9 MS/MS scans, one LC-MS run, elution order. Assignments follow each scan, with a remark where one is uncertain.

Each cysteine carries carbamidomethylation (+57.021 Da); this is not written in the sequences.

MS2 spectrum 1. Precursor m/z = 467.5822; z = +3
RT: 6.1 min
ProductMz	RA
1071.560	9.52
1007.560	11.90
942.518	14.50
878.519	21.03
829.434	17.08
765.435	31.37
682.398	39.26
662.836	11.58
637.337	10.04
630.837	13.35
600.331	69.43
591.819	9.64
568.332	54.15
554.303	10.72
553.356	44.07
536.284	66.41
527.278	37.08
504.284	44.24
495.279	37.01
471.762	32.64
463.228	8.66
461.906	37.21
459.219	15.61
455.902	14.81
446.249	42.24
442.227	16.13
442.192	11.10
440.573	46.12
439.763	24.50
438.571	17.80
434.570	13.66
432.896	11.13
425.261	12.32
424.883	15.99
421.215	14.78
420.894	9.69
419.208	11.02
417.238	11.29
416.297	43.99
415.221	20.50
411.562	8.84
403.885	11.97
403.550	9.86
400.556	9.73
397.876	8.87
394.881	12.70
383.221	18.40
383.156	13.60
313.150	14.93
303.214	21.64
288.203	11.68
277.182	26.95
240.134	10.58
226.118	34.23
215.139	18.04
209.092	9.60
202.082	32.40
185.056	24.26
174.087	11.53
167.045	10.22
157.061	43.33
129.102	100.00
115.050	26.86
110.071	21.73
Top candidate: SNKEIM(ox)EHIRK (high, 99%)
Monoisotopic mass: 1399.7242 Da | Species: Homo sapiens
Fragment annotation: 110.07 (immonium H) | 129.10 (y1-H2O) | 174.09 (a2) | 185.06 (b2-NH3) | 202.08 (b2) | 277.18 (y4^2+) | 303.21 (y2) | 313.15 (b3-NH3) | 383.22 (y6-CH4SO^2+) | 400.56 (y9^3+) | 415.22 (y6^2+) | 416.30 (y3) | 438.57 (y10^3+) | 439.76 (y7-CH4SO^2+) | 442.19 (b4-NH3) | 446.25 (precursor-CH4SO^3+) | 459.22 (b4) | 461.91 (precursor-NH3^3+) | 471.76 (y7^2+) | 504.28 (y8-CH4SO^2+) | 527.28 (y8-H2O^2+) | 536.28 (y8^2+) | 553.36 (y4) | 568.33 (y9-CH4SO^2+) | 591.82 (y9-NH3^2+) | 600.33 (y9^2+) | 682.40 (y5) | 765.44 (y6-CH4SO) | 829.43 (y6) | 878.52 (y7-CH4SO) | 942.52 (y7) | 1007.56 (y8-CH4SO) | 1071.56 (y8)

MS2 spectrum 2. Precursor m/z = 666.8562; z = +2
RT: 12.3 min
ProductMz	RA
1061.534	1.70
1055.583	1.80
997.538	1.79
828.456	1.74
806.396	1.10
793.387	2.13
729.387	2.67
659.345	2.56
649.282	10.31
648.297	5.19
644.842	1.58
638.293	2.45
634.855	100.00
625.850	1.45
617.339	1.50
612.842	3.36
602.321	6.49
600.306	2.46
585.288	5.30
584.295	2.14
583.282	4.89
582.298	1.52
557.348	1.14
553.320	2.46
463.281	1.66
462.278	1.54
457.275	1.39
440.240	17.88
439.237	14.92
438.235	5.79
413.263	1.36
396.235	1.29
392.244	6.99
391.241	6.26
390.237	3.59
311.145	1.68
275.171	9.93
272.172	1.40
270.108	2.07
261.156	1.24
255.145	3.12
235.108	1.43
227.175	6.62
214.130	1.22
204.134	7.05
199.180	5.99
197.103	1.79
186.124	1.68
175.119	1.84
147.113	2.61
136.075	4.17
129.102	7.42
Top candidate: GRNLVTM(ox)TTAPR (fairly high, 90%)
Monoisotopic mass: 1331.6980 Da | Species: Homo sapiens
Fragment annotation: 175.12 (y1) | 197.10 (b2-NH3) | 214.13 (b2) | 255.15 (y2-NH3) | 272.17 (y2) | 311.15 (b3-NH3) | 634.86 (precursor-CH4SO^2+) | 729.39 (y7-CH4SO) | 793.39 (y7) | 828.46 (y8-CH4SO) | 997.54 (b10-CH4SO) | 1055.58 (y10-CH4SO) | 1061.53 (b10)

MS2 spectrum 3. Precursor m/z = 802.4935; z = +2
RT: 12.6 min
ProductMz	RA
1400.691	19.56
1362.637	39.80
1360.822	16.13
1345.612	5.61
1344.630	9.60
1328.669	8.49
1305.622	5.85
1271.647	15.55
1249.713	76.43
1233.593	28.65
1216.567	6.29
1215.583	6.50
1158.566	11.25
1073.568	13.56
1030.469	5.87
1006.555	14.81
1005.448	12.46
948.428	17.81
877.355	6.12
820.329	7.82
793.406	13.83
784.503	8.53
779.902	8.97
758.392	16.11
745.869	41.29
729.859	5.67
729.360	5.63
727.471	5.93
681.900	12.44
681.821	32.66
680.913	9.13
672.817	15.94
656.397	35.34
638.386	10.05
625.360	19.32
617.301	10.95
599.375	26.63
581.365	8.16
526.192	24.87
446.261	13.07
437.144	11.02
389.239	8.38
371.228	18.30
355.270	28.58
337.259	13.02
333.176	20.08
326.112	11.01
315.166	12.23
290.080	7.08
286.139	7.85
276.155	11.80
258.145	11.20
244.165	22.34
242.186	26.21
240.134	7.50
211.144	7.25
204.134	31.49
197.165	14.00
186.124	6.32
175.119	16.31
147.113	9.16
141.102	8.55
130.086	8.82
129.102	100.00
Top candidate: KLIPEEKKPTPVPK (fairly high, 90%)
Monoisotopic mass: 1602.9709 Da | Species: Homo sapiens
Fragment annotation: 129.10 (y1-H2O) | 130.09 (y1-NH3) | 147.11 (y1) | 242.19 (b2) | 244.17 (y2) | 337.26 (b3-H2O) | 355.27 (b3) | 581.37 (b5) | 625.36 (y11^2+) | 638.39 (y6) | 680.91 (b12^2+) | 681.90 (y12^2+) | 1249.71 (y11) | 1360.82 (b12)

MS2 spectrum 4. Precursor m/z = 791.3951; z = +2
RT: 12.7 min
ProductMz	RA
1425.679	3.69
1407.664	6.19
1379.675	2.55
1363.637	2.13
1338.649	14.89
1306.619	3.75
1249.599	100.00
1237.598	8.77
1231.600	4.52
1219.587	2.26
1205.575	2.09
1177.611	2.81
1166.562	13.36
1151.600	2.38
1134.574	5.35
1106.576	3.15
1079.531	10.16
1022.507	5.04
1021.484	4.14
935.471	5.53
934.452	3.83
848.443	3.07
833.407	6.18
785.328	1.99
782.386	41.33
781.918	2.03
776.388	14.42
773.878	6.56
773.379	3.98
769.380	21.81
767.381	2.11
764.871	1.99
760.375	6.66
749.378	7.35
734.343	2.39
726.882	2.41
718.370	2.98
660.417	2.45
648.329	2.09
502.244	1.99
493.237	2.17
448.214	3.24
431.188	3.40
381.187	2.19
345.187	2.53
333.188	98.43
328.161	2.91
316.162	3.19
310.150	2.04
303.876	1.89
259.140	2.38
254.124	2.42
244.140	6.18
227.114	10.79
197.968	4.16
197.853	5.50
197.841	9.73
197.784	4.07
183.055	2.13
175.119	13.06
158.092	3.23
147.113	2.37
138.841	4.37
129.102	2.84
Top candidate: SRTASGSSVTSLDGTR (high, 99%)
Monoisotopic mass: 1580.7754 Da | Species: Homo sapiens
Fragment annotation: 158.09 (y1-NH3) | 175.12 (y1) | 227.11 (b2-NH3) | 244.14 (b2) | 259.14 (y2-NH3) | 316.16 (y3-NH3) | 328.16 (b3-NH3) | 333.19 (y3) | 345.19 (b3) | 431.19 (y4-NH3) | 448.21 (y4) | 502.24 (b11-H2O^2+) | 648.33 (y6) | 734.34 (b8) | 749.38 (y7) | 782.39 (precursor-H2O^2+) | 833.41 (b9) | 848.44 (y8) | 934.45 (b10) | 935.47 (y9) | 1021.48 (b11) | 1022.51 (y10) | 1079.53 (y11) | 1106.58 (a12) | 1134.57 (b12) | 1166.56 (y12) | 1219.59 (y13-H2O) | 1237.60 (y13) | 1249.60 (b13) | 1306.62 (b14) | 1338.65 (y14) | 1379.68 (a15) | 1407.66 (b15)

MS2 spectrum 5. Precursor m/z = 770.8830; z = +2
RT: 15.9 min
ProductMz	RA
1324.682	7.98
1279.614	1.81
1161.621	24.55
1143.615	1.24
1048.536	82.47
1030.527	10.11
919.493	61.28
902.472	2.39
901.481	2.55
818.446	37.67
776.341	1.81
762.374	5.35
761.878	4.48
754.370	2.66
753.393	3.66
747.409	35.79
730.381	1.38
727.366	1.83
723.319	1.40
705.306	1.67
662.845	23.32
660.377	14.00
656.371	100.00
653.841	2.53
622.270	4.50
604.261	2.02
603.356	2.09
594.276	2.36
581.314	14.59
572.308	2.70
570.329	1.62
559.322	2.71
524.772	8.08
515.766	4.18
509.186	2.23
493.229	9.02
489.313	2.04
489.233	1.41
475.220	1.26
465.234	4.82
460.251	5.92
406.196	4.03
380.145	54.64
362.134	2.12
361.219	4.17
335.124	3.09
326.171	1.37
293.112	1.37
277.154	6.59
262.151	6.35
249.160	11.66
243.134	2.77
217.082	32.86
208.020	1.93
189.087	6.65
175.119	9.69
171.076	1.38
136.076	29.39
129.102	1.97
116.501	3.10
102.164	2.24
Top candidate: SEYIETASGNKVSR (high, 99%)
Monoisotopic mass: 1539.7529 Da | Species: Homo sapiens
Fragment annotation: 136.08 (immonium Y) | 175.12 (y1) | 189.09 (a2) | 217.08 (b2) | 243.13 (int(IE)) | 249.16 (int(YI-CO)) | 262.15 (y2) | 277.15 (int(YI)) | 293.11 (int(EY)) | 361.22 (y3) | 362.13 (b3-H2O) | 380.15 (b3) | 406.20 (int(EYI)) | 460.25 (y9^2+) | 465.23 (a4) | 475.22 (b4-H2O) | 489.31 (y4) | 493.23 (b4) | 515.77 (y10-H2O^2+) | 524.77 (y10^2+) | 572.31 (y11-H2O^2+) | 581.31 (y11^2+) | 594.28 (a5) | 603.36 (y5) | 604.26 (b5-H2O) | 622.27 (b5) | 653.84 (y12-H2O^2+) | 660.38 (y6) | 662.85 (y12^2+) | 705.31 (b6-H2O) | 723.32 (b6) | 727.37 (y13^2+) | 730.38 (y7-NH3) | 747.41 (y7) | 761.88 (precursor-H2O^2+) | 762.37 (precursor-NH3^2+) | 776.34 (b7-H2O) | 818.45 (y8) | 901.48 (y9-H2O) | 902.47 (y9-NH3) | 919.49 (y9) | 1030.53 (y10-H2O) | 1048.54 (y10) | 1143.62 (y11-H2O) | 1161.62 (y11) | 1279.61 (b12) | 1324.68 (y12)

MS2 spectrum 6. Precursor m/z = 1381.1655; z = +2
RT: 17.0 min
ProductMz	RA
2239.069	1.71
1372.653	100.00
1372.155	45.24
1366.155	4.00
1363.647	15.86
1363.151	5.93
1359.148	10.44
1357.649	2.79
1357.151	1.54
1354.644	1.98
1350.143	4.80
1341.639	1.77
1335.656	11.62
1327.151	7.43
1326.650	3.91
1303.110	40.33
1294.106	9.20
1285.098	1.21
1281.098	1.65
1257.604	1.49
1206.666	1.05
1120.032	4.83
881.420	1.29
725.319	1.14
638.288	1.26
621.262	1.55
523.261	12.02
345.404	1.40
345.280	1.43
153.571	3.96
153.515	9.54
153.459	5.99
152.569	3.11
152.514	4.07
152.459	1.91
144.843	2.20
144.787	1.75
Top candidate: RVLGQLHGGPSSCSATGTNRSDQYGR (low, 60%)
Fragment annotation: 523.26 (y4) | 621.26 (y5-NH3) | 638.29 (y5) | 725.32 (y6) | 881.42 (y7) | 1120.03 (b22^2+) | 1285.10 (b25-H2O^2+) | 1294.11 (b25^2+) | 1303.11 (y25^2+) | 1372.16 (precursor-H2O^2+) | 1372.65 (precursor-NH3^2+) | 2239.07 (b22)

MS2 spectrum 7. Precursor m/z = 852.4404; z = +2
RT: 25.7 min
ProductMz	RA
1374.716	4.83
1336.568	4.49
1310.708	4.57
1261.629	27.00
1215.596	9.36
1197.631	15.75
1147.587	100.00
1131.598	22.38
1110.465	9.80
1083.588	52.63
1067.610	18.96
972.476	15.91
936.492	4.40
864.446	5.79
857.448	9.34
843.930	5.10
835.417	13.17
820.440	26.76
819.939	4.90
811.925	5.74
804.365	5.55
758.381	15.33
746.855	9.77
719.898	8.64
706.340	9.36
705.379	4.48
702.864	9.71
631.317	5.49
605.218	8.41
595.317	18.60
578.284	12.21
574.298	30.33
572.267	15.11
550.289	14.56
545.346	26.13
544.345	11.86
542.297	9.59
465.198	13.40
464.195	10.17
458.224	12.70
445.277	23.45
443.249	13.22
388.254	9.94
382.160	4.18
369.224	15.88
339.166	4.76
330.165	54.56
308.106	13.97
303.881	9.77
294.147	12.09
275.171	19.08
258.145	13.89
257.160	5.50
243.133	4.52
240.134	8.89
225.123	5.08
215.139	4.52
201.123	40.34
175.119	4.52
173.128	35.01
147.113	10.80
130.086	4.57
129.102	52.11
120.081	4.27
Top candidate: SLELNPNNSTAM(ox)LRK (fairly high, 90%)
Monoisotopic mass: 1702.8672 Da | Species: Homo sapiens
Fragment annotation: 129.10 (y1-H2O) | 130.09 (y1-NH3) | 147.11 (y1) | 173.13 (a2) | 201.12 (b2) | 330.17 (b3) | 443.25 (b4) | 542.30 (y10-CH4SO^2+) | 574.30 (y10^2+) | 631.32 (y11^2+) | 820.44 (precursor-CH4SO^2+) | 843.93 (precursor-NH3^2+) | 936.49 (y8) | 1083.59 (y10-CH4SO) | 1147.59 (y10) | 1197.63 (y11-CH4SO) | 1261.63 (y11) | 1310.71 (y12-CH4SO) | 1374.72 (y12)

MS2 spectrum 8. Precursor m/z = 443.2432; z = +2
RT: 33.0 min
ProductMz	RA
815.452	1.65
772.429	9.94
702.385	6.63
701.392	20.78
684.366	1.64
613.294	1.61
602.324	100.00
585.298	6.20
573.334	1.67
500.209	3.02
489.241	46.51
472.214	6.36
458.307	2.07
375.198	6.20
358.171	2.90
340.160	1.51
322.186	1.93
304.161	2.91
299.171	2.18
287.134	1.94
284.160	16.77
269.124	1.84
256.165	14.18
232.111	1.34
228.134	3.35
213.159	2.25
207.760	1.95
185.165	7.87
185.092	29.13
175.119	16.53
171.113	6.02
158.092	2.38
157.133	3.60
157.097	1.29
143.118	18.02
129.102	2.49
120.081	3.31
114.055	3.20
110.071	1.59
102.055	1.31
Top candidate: (ac)-AAVLNAER (high, 99%)
Monoisotopic mass: 884.4716 Da | Species: Homo sapiens
Fragment annotation: 102.06 (immonium E) | 114.06 (b1) | 143.12 (int(AV-CO)) | 157.10 (a2) | 158.09 (y1-NH3) | 171.11 (int(AV)) | 175.12 (y1) | 185.09 (b2) | 185.17 (int(VL-CO)) | 213.16 (int(VL)) | 228.13 (int(LN)) | 256.17 (a3) | 284.16 (b3) | 287.13 (y2-NH3) | 299.17 (int(LNA)) | 304.16 (y2) | 358.17 (y3-NH3) | 375.20 (y3) | 472.21 (y4-NH3) | 489.24 (y4) | 585.30 (y5-NH3) | 602.32 (y5) | 684.37 (y6-NH3) | 701.39 (y6) | 772.43 (y7)

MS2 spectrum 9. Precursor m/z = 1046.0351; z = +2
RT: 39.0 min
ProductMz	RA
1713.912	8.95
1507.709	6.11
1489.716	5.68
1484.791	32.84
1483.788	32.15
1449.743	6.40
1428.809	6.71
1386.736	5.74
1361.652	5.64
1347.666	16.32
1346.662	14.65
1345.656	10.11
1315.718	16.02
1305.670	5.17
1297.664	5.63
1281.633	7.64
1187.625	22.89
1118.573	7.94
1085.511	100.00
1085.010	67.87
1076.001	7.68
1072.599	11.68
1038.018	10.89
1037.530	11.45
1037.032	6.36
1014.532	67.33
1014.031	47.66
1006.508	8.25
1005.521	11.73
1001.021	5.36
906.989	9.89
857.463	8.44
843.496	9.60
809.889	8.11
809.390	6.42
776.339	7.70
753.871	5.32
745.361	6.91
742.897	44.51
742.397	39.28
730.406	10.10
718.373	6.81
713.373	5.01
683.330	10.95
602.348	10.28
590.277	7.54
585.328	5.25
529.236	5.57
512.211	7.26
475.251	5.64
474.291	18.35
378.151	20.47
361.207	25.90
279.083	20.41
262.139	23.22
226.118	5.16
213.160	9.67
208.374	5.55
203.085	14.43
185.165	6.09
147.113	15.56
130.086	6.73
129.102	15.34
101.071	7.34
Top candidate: M(ox)MVGNNLKDTQLQQIVDK (medium, 70%); MM(ox)VGNNLKDTQLQQIVDK (very low, 25%)
The doubt is over which residue is modified.
Species: Homo sapiens
Fragment annotation for the leading candidate: 101.07 (immonium Q) | 129.10 (y1-H2O) | 130.09 (y1-NH3) | 147.11 (y1) | 262.14 (y2) | 279.08 (b2) | 361.21 (y3) | 378.15 (b3) | 474.29 (y4) | 585.33 (y5-NH3) | 602.35 (y5) | 730.41 (y6) | 745.36 (b13^2+) | 776.34 (b7) | 809.39 (b14^2+) | 809.89 (b14^2+ M+1) | 843.50 (y7) | 857.46 (y15^2+) | 906.99 (y16^2+) | 1014.03 (precursor-CH4SO^2+) | 1014.53 (precursor-CH4SO^2+ M+1) | 1037.03 (precursor-H2O^2+) | 1037.53 (precursor-H2O^2+ M+1) | 1072.60 (y9) | 1187.63 (y10) | 1297.66 (b12-CH4SO) | 1315.72 (y11) | 1361.65 (b12) | 1428.81 (y12) | 1489.72 (b13) | 1713.91 (y15)

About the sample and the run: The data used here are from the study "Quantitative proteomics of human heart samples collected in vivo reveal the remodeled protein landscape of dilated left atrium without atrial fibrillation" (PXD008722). The sample is from Homo sapiens. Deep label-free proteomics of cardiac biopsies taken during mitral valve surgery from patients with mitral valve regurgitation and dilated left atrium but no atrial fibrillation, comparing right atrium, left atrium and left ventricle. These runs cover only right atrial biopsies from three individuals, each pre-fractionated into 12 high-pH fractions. Sample conditions: material: right atrium biopsy; clinical group: mitral valve regurgitation; fraction: 8. The peptides result from digestion with trypsin. Instrument: Q Exactive (fragmentation by HCD).